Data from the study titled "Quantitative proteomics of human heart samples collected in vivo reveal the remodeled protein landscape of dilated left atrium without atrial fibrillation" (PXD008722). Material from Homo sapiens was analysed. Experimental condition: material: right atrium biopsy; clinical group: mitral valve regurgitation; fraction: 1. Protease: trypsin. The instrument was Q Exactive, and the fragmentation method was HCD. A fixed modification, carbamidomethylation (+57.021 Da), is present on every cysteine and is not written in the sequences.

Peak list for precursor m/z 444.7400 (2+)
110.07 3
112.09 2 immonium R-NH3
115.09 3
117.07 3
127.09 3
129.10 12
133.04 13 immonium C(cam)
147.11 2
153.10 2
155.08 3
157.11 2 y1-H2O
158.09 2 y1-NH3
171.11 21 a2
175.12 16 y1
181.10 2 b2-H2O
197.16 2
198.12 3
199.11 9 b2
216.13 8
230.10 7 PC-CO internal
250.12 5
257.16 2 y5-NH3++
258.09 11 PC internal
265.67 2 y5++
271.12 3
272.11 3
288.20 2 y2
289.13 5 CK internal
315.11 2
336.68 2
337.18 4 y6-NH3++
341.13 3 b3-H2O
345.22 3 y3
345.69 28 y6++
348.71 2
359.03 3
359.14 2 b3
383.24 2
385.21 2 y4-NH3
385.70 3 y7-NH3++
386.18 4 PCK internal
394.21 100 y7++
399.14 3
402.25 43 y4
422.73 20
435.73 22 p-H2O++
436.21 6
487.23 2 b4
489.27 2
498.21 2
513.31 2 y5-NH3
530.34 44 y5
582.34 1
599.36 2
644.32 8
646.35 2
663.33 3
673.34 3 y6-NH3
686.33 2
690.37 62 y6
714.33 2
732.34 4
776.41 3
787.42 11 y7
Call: TPCKGGIR
Confidence: secure, 99%
Calculated mass: 887.4647 Da | Precursor error: +0.8 ppm | Backbone bonds with an ion: 7 of 7 | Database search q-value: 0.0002 | Order not shown by the fragments: none